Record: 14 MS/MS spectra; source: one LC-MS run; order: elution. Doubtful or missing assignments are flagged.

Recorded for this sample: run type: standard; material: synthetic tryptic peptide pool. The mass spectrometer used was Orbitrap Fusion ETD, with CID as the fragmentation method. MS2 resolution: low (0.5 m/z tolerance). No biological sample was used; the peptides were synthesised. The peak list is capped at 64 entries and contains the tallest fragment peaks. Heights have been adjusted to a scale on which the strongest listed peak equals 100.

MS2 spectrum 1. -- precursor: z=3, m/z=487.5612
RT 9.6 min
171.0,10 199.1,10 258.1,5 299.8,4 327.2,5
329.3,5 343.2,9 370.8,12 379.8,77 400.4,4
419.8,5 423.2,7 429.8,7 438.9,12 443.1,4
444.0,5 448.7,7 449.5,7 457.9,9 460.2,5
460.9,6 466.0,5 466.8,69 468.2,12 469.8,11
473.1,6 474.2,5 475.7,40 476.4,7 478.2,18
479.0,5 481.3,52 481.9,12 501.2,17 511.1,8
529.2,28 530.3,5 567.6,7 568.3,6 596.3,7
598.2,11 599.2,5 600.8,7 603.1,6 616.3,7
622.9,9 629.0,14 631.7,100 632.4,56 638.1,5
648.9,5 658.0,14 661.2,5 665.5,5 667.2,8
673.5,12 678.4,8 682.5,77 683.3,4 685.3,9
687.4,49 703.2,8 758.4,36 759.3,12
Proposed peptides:
* PTGASDSSPC[Carbamidomethyl]PKEK (very strong, 99%)
Modified residues: carbamidomethylation on C10 | Calculated monoisotopic mass: 1459.6613 Da | Share of listed intensity explained: 56% | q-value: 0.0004 | Order not fixed by the main ion series: G3-A4, S5-D6, P11-E13
Identified fragments:
  501.2 y4+
  661.2 y5+
  758.4 y6+
  379.8 y6++
  423.2 y7++
  466.8 y8++
  631.7 y12++
  682.5 y13++
  199.1 b2+
  327.2 b4+
  616.3 b7+
  703.2 b8+
  658.0 b13++
  258.1 y2-H2O+
  457.9 y8-H2O++
  622.9 y12-H2O++
  673.5 y13-H2O++
  511.1 b6-H2O+
  598.2 b7-H2O+
  685.3 b8-H2O+
  343.2 b8-H2O++
  171.0 a2+
  529.2 b6+ or b11++
  599.2 b7-H2O+ iso1
  759.3 y6+ iso1

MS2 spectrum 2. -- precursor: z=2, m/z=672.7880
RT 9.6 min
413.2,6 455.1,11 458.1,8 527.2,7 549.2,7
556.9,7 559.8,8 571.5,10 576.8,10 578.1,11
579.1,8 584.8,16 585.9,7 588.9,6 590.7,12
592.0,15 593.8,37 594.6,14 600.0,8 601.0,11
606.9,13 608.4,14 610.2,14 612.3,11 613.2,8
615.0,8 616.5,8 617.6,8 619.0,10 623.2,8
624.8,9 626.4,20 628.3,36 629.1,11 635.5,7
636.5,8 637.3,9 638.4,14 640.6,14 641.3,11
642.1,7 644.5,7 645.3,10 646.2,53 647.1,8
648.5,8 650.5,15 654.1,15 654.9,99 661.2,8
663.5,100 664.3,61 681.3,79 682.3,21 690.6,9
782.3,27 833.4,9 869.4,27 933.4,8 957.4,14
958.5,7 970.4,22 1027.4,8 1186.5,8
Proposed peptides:
* SASETSTPEHQGGG (very strong, 99%)
Modified residues: none | Calculated monoisotopic mass: 1343.5590 Da | Share of listed intensity explained: 37% | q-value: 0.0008 | Order not fixed by the main ion series: S1-A2, S3-E4, P8-E9, Q11-G14
Identified fragments:
  455.1 y5+
  681.3 y7+
  782.3 y8+
  869.4 y9+
  970.4 y10+
  1186.5 y12+
  593.8 y12++
  1027.4 b10+
  458.1 b5-H2O+
  646.2 b7-H2O+
  663.5 parent-H2O++
  647.1 b7-H2O+ iso1
  682.3 y7+ iso1

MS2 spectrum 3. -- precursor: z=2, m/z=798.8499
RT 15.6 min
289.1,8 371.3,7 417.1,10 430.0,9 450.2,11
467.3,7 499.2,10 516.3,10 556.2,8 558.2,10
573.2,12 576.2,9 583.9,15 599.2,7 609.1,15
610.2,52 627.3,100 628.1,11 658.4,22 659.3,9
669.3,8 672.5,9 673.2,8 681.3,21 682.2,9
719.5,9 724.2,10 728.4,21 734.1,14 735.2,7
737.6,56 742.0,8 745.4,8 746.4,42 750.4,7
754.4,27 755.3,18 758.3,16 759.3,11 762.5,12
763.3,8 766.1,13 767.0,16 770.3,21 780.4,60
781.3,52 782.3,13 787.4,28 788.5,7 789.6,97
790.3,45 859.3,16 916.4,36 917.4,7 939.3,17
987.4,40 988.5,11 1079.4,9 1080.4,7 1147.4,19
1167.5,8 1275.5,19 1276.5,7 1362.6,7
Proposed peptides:
* KQNSSIEEAC[Carbamidomethyl]QSES (strong, 90%)
Modified residues: carbamidomethylation on C10 | Calculated monoisotopic mass: 1595.6733 Da | Share of listed intensity explained: 40% | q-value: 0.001 | Order not fixed by the main ion series: K1-N3, S4-I6
Identified fragments:
  450.2 y4+
  610.2 y5+
  681.3 y6+
  939.3 y8+
  371.3 b3+
  658.4 b6+
  787.4 b7+
  916.4 b8+
  987.4 b9+
  1147.4 b10+
  1275.5 b11+
  1362.6 b12+
  746.4 b13++
  770.3 b7-NH3+
  789.6 parent-H2O++
  659.3 b6+ iso1
  682.2 y6+ iso1
  788.5 b7+ iso1
  917.4 b8+ iso1
  988.5 b9+ iso1
  1276.5 b11+ iso1

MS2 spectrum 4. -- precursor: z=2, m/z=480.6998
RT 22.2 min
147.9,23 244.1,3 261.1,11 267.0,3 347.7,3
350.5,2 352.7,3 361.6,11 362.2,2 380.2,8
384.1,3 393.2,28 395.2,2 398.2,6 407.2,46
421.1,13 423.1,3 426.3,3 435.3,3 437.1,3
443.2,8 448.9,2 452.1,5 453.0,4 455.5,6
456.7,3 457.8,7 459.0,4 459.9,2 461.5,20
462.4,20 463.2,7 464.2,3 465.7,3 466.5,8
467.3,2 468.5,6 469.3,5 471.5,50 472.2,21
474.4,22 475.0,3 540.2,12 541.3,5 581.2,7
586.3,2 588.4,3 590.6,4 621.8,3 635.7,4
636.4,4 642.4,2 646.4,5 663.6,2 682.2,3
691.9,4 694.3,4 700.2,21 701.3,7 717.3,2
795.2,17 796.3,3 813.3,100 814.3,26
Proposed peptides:
* EHIC[Carbamidomethyl]C[Carbamidomethyl]LE (very strong, 99%)
Modified residues: carbamidomethylation on C4 and carbamidomethylation on C5 | Calculated monoisotopic mass: 959.3841 Da | Share of listed intensity explained: 57% | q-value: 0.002 | Order not fixed by the main ion series: E1-H2
Identified fragments:
  147.9 y1+
  261.1 y2+
  421.1 y3+
  581.2 y4+
  694.3 y5+
  267.0 b2+
  380.2 b3+
  540.2 b4+
  700.2 b5+
  813.3 b6+
  682.2 b5-H2O+
  795.2 b6-H2O+
  407.2 b6++ or y6-H2O++
  471.5 parent-H2O++
  541.3 b4+ iso1
  701.3 b5+ iso1
  796.3 b6-H2O+ iso1
  814.3 b6+ iso1

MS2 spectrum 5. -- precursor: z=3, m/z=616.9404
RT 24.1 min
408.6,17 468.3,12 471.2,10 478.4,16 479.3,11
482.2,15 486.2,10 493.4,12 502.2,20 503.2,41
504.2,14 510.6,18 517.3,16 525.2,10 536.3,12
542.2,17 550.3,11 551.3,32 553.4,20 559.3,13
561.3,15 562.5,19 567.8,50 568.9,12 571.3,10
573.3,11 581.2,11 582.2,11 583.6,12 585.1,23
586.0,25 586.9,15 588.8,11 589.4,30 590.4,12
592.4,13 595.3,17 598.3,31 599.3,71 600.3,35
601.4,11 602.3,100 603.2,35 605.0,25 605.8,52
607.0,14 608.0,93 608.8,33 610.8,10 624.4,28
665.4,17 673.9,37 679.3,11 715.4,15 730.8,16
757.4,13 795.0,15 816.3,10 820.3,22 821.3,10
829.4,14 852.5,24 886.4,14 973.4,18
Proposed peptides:
* C[Carbamidomethyl]HEQNM[Oxidation]FGNIVNQNK (very strong, 99%)
Modified residues: carbamidomethylation on C1 and oxidation on M6 | Calculated monoisotopic mass: 1847.8043 Da | Share of listed intensity explained: 31% | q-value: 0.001 | Order not fixed by the main ion series: C1-M6, N14-K15
Identified fragments:
  503.2 y4+
  602.3 y5+
  715.4 y6+
  829.4 y7+
  886.4 y8+
  517.3 y9++
  816.3 b6+
  482.2 b7++
  510.6 b8++
  567.8 b9++
  624.4 b10++
  673.9 b11++
  730.8 b12++
  795.0 b13++
  504.2 y4+ iso1
  603.2 y5+ iso1

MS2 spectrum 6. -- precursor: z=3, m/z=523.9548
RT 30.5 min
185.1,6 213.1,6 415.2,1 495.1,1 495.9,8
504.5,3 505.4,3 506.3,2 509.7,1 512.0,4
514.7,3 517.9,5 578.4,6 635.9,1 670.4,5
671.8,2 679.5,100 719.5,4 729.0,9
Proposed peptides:
* IVSDLHSVGEISSVK (strong, 90%)
Modified residues: none | Calculated monoisotopic mass: 1568.8410 Da | Share of listed intensity explained: 80% | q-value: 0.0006 | Order not fixed by the main ion series: S3-D4, L5-V8, G9-K15
Identified fragments:
  719.5 y7+
  578.4 y11++
  679.5 y13++
  729.0 y14++
  213.1 b2+
  415.2 b4+
  670.4 y13-H2O++
  185.1 a2+

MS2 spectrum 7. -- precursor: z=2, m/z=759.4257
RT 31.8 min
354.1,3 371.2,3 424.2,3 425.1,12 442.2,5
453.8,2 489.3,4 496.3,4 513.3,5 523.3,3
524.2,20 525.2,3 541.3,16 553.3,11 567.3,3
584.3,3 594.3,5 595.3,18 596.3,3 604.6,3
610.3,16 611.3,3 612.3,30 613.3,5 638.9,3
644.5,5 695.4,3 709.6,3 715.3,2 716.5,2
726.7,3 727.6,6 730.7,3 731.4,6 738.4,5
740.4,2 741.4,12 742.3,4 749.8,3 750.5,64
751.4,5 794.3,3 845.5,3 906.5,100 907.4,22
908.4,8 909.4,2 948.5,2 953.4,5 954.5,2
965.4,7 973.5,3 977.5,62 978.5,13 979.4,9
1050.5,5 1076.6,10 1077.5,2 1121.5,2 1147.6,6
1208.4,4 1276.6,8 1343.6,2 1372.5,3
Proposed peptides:
* QIEAVAPAQGPPALR (very strong, 99%)
Modified residues: none | Calculated monoisotopic mass: 1516.8362 Da | Share of listed intensity explained: 81% | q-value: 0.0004 | Order not fixed by the main ion series: P7-A8, P11-L14
Identified fragments:
  553.3 y5+
  610.3 y6+
  738.4 y7+
  906.5 y9+
  453.8 y9++
  977.5 y10+
  489.3 y10++
  1076.6 y11+
  1147.6 y12+
  1276.6 y13+
  638.9 y13++
  695.4 y14++
  371.2 b3+
  442.2 b4+
  541.3 b5+
  612.3 b6+
  965.4 b10+
  1343.6 b14+
  354.1 b3-NH3+
  424.2 b4-H2O+
  425.1 b4-NH3+
  523.3 b5-H2O+
  524.2 b5-NH3+
  594.3 b6-H2O+
  595.3 b6-NH3+
  948.5 b10-NH3+
  513.3 a5+
  584.3 a6+
  750.5 parent-H2O++
  525.2 b5-NH3+ iso1
  596.3 b6-NH3+ iso1
  611.3 y6+ iso1
  613.3 b6+ iso1
  907.4 y9+ iso1
  978.5 y10+ iso1
  1077.5 y11+ iso1

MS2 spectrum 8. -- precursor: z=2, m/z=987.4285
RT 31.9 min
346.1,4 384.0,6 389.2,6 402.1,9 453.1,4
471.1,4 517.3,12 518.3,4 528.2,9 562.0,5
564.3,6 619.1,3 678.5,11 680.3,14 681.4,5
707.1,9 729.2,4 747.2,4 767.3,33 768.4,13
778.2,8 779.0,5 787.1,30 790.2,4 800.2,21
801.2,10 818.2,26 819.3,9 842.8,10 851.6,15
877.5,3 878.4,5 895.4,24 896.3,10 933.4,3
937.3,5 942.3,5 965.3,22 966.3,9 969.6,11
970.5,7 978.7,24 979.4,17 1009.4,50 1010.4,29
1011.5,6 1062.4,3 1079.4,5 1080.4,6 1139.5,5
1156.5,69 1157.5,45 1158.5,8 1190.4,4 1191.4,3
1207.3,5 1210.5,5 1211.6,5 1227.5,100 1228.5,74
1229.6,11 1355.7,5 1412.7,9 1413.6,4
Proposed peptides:
* C[Pyro-carbamidomethyl]EEC[Carbamidomethyl]GKAFNQSYQLTR (moderate, 75%)
* other (very weak, 25%)
Identified fragments:
  389.2 y3+
  517.3 y4+
  680.3 y5+
  767.3 y6+
  895.4 y7+
  1009.4 y8+
  1156.5 y9+
  1227.5 y10+
  1355.7 y11+
  678.5 y11++
  1412.7 y12+
  707.1 y12++
  787.1 y13++
  851.6 y14++
  402.1 b3+
  562.0 b4+
  619.1 b5+
  747.2 b6+
  818.2 b7+
  965.3 b8+
  1079.4 b9+
  1207.3 b10+
  877.5 y7-H2O+
  878.4 y7-NH3+
  1139.5 y9-NH3+
  1210.5 y10-NH3+
  384.0 b3-H2O+
  729.2 b6-H2O+
  800.2 b7-H2O+
  1062.4 b9-NH3+
  1190.4 b10-NH3+
  790.2 a7+
  937.3 a8+
  978.7 parent-H2O++
  979.4 parent-NH3++
  518.3 y4+ iso1
  681.4 y5+ iso1
  768.4 y6+ iso1
  819.3 b7+ iso1
  896.3 y7+ iso1
  966.3 b8+ iso1
  1010.4 y8+ iso1
  1157.5 y9+ iso1
  1191.4 b10-NH3+ iso1
  1228.5 y10+ iso1
  1413.6 y12+ iso1

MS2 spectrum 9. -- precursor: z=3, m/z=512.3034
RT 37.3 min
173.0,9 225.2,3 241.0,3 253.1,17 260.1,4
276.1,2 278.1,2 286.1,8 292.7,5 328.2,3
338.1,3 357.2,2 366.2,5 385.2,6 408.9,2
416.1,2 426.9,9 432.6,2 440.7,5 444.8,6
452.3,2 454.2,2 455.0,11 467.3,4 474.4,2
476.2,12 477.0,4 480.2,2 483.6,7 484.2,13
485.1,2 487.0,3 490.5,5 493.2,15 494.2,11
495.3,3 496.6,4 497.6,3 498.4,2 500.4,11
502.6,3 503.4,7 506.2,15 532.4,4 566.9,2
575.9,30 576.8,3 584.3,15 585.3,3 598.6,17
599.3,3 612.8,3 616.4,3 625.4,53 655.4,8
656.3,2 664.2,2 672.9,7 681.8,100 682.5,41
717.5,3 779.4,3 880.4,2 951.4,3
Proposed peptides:
* TALVSAHSLAPLNLK (very strong, 99%)
Modified residues: none | Calculated monoisotopic mass: 1533.8879 Da | Share of listed intensity explained: 54% | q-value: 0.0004 | Order not fixed by the main ion series: A6-L9, P11-N13, L14-K15
Identified fragments:
  260.1 y2+
  584.3 y5+
  655.4 y6+
  532.4 y10++
  575.9 y11++
  625.4 y12++
  681.8 y13++
  455.0 y13+++
  717.5 y14++
  173.0 b2+
  286.1 b3+
  385.2 b4+
  880.4 b9+
  440.7 b9++
  951.4 b10+
  476.2 b10++
  454.2 b5-H2O+
  506.2 parent-H2O+++
  585.3 y5+ iso1
  656.3 y6+ iso1

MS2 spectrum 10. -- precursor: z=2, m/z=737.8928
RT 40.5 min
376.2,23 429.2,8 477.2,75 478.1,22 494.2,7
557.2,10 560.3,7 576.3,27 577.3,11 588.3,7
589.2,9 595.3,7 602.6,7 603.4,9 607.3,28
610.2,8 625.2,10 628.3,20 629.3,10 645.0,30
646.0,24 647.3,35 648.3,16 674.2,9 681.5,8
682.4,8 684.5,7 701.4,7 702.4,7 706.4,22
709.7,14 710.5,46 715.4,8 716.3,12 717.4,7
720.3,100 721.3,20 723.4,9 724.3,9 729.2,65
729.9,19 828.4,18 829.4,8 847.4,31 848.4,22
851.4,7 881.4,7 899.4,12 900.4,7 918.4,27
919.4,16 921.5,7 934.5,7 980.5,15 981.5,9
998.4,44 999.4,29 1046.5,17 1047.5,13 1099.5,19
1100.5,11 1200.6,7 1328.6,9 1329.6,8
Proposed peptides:
* GELEQALSAVTTQK (very strong, 99%)
Modified residues: none | Calculated monoisotopic mass: 1473.7675 Da | Share of listed intensity explained: 61% | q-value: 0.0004 | Order not fixed by the main ion series: G1-E2, L7-S8
Identified fragments:
  376.2 y3+
  477.2 y4+
  576.3 y5+
  647.3 y6+
  847.4 y8+
  918.4 y9+
  1046.5 y10+
  588.3 y11++
  645.0 y12++
  429.2 b4+
  557.2 b5+
  628.3 b6+
  828.4 b8+
  899.4 b9+
  998.4 b10+
  1099.5 b11+
  1200.6 b12+
  1328.6 b13+
  716.3 y7-H2O+
  610.2 b6-H2O+
  723.4 b7-H2O+
  881.4 b9-H2O+
  980.5 b10-H2O+
  729.2 parent-H2O++
  478.1 y4+ iso1
  577.3 y5+ iso1
  648.3 y6+ iso1
  829.4 b8+ iso1
  848.4 y8+ iso1
  919.4 y9+ iso1
  999.4 b10+ iso1
  1047.5 y10+ iso1
  1100.5 b11+ iso1
  1329.6 b13+ iso1

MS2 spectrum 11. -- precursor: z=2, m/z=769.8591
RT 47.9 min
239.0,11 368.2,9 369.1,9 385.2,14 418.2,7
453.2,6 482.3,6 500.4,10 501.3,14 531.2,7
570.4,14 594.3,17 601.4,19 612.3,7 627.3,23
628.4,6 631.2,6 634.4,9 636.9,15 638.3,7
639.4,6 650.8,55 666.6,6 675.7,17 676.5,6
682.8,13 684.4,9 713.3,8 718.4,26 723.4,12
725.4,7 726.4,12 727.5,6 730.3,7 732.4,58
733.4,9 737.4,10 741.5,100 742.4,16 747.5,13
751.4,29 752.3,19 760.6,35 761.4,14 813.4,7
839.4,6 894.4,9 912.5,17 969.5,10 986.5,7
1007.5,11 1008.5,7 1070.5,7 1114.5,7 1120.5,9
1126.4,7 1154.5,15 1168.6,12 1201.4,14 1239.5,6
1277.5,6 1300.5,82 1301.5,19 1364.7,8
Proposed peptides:
* WLLSAAHC[Carbamidomethyl]FDVYG (very strong, 99%)
Modified residues: carbamidomethylation on C8 | Calculated monoisotopic mass: 1537.7024 Da | Share of listed intensity explained: 35% | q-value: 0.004 | Order not fixed by the main ion series: W1-L2, A5-F9
Identified fragments:
  239.0 y2+
  453.2 y4+
  1126.4 y10+
  1239.5 y11+
  500.4 b4+
  1201.4 b10+
  601.4 b10++
  1300.5 b11+
  650.8 b11++
  732.4 b12++
  482.3 b4-H2O+
  385.2 a3+
  760.6 parent-H2O++
  1301.5 b11+ iso1

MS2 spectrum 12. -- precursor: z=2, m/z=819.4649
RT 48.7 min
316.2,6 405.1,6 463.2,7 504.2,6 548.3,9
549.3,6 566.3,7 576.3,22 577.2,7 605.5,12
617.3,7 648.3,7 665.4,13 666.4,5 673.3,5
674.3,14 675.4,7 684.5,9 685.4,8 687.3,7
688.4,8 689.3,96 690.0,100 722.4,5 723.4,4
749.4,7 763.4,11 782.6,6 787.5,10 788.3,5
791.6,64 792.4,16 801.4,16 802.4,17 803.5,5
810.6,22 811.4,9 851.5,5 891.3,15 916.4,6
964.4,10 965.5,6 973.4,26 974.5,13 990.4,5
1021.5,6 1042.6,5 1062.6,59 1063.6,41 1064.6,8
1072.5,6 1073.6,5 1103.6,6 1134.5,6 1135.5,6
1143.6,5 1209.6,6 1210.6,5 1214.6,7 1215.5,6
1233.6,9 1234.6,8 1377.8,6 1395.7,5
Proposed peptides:
* NPLVAAVGEIGLVEEK (strong, 90%)
Modified residues: none | Calculated monoisotopic mass: 1636.9036 Da | Share of listed intensity explained: 28% | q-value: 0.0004 | Order not fixed by the main ion series: N1-V4, E14-K16
Identified fragments:
  405.1 y3+
  504.2 y4+
  617.3 y5+
  674.3 y6+
  787.5 y7+
  916.4 y8+
  973.4 y9+
  1072.5 y10+
  1143.6 y11+
  1214.6 y12+
  566.3 b6+
  665.4 b7+
  722.4 b8+
  851.5 b9+
  964.4 b10+
  1021.5 b11+
  1134.5 b12+
  1233.6 b13+
  548.3 b6-H2O+
  648.3 b7-NH3+
  810.6 parent-H2O++
  666.4 b7+ iso1
  675.4 y6+ iso1
  788.3 y7+ iso1
  965.5 b10+ iso1
  974.5 y9+ iso1
  1073.6 y10+ iso1
  1234.6 b13+ iso1

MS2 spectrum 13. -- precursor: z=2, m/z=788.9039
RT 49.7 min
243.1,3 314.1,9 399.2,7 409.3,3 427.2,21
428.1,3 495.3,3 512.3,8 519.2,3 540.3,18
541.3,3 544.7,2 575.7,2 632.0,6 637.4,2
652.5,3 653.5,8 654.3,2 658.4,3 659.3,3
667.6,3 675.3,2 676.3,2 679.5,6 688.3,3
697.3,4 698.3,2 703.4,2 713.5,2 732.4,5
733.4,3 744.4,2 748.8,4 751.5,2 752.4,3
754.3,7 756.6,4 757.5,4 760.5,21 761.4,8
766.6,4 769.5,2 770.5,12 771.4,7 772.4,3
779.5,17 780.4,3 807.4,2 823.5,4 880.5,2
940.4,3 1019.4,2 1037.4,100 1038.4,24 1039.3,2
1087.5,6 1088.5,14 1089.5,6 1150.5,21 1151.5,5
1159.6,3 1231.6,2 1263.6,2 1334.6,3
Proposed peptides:
* IEAILPWGPTDIDH (very strong, 99%)
Modified residues: none | Calculated monoisotopic mass: 1575.7933 Da | Share of listed intensity explained: 63% | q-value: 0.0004 | Order not fixed by the main ion series: P9-H14
Identified fragments:
  697.3 y6+
  754.3 y7+
  940.4 y8+
  1037.4 y9+
  519.2 y9++
  1150.5 y10+
  575.7 y10++
  1263.6 y11+
  1334.6 y12+
  732.4 y13++
  243.1 b2+
  314.1 b3+
  427.2 b4+
  540.3 b5+
  637.4 b6+
  823.5 b7+
  880.5 b8+
  1019.4 y9-H2O+
  409.3 b4-H2O+
  399.2 a4+
  512.3 a5+
  779.5 parent-H2O++
  428.1 b4+ iso1
  541.3 b5+ iso1
  698.3 y6+ iso1
  1038.4 y9+ iso1
  1151.5 y10+ iso1

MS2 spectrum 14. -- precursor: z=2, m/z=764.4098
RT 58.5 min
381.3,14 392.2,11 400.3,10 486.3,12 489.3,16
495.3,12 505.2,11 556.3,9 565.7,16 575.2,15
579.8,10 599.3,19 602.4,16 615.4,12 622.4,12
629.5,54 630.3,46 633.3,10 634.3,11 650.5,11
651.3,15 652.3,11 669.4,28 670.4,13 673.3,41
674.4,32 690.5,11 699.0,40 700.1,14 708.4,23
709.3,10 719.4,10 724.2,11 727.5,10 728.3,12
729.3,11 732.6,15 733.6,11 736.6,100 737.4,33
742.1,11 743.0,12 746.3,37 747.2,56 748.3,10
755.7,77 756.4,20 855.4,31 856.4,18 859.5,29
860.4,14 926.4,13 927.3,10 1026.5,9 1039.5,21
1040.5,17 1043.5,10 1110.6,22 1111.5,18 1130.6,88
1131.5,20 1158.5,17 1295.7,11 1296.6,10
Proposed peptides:
* EQGAVALWALAGQTL (very strong, 99%)
Modified residues: none | Calculated monoisotopic mass: 1526.8093 Da | Share of listed intensity explained: 32% | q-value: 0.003 | Order not fixed by the main ion series: E1-V5, G12-Q13, T14-L15
Identified fragments:
  489.3 y5+
  602.4 y6+
  673.3 y7+
  859.5 y8+
  1043.5 y10+
  556.3 b6+
  669.4 b7+
  855.4 b8+
  926.4 b9+
  1039.5 b10+
  1110.6 b11+
  1295.7 b13+
  651.3 b7-H2O+
  755.7 parent-H2O++
  670.4 b7+ iso1
  856.4 b8+ iso1
  860.4 y8+ iso1
  927.3 b9+ iso1
  1040.5 b10+ iso1
  1111.5 b11+ iso1
  1296.6 b13+ iso1